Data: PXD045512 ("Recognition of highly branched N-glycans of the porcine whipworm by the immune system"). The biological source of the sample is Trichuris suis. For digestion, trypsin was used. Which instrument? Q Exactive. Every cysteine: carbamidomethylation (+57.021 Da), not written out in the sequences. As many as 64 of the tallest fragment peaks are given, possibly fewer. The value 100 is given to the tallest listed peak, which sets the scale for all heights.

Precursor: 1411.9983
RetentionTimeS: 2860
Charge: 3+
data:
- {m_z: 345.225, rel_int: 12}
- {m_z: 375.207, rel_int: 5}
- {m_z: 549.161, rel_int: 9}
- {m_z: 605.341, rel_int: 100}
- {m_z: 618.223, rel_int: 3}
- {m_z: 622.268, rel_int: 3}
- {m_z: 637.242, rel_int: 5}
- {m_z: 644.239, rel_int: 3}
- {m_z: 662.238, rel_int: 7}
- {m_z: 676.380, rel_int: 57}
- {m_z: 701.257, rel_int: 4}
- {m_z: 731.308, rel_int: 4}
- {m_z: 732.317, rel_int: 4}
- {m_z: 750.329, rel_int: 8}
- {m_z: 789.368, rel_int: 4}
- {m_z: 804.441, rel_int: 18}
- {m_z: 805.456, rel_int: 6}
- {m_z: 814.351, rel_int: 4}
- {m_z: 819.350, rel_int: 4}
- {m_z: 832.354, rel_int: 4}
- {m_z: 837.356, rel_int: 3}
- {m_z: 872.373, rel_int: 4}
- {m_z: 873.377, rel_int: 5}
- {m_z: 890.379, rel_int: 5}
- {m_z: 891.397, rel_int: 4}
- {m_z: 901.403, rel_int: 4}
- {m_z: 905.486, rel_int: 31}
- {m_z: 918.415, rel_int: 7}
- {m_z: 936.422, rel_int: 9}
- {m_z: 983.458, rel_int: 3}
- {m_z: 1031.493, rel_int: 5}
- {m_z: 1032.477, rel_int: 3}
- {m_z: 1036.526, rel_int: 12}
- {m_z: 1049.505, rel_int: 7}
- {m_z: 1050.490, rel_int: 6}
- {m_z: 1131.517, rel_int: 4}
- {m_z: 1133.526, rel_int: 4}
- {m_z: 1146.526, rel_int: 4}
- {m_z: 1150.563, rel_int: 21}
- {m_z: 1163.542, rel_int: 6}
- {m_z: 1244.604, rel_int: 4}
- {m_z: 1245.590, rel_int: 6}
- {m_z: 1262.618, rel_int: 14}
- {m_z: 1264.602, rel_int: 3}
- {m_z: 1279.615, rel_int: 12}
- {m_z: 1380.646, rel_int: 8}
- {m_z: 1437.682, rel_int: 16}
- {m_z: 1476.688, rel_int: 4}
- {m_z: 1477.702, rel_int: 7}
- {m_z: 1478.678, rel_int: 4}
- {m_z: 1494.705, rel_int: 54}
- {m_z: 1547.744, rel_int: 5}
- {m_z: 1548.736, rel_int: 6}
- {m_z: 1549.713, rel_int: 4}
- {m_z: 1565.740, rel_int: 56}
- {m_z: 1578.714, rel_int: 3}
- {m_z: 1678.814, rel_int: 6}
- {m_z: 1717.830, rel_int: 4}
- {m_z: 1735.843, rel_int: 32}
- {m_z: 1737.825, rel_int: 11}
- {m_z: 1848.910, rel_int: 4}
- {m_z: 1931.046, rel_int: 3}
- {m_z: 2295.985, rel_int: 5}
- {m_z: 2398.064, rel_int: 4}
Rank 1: LCGSGFQSVINVAQDFLTGDCDIGIAGGTENMTQAPYAVR via the M+1 peak
Reliability: 95%
Alternative assignments: LCGSGFQSVINVAQ(deam)DFLTGDCDIGIAGGTENMTQAPYAVR (prob. 5%)
Either deamidation, or the instrument picked a heavier isotope.
Modified residues: only the fixed ones | Formula: C180H282N50O62S3 | Monoisotopic mass: 4231.9613 Da | Share of listed intensity explained: 81% | Cleavages seen: 22 of 39 | Protein's organism: Trichuris suis
Assigned peaks for the first candidate:
y3	345.225
y5	605.341
b6	622.268
y6	676.380
b7-H2O	732.317
b7	750.329
y7	804.441
b8-H2O	819.350
b8	837.356
y8	905.486
b9-H2O	918.415
b9	936.422
b10-H2O	1031.493
b10-NH3	1032.477
y9	1036.526
b10	1049.505
y10-NH3	1133.526
b11-NH3	1146.526
y10	1150.563
b11	1163.542
b12-H2O	1244.604
b12-NH3	1245.590
b12	1262.618
y11	1279.615
y12	1380.646
y13	1437.682
y14-H2O	1476.688
y14-H2O isotope	1477.702
y14	1494.705
y15-H2O	1547.744
y15-NH3	1548.736
y15	1565.740
y16	1678.814
y17-H2O	1717.830
y17	1735.843
y18	1848.910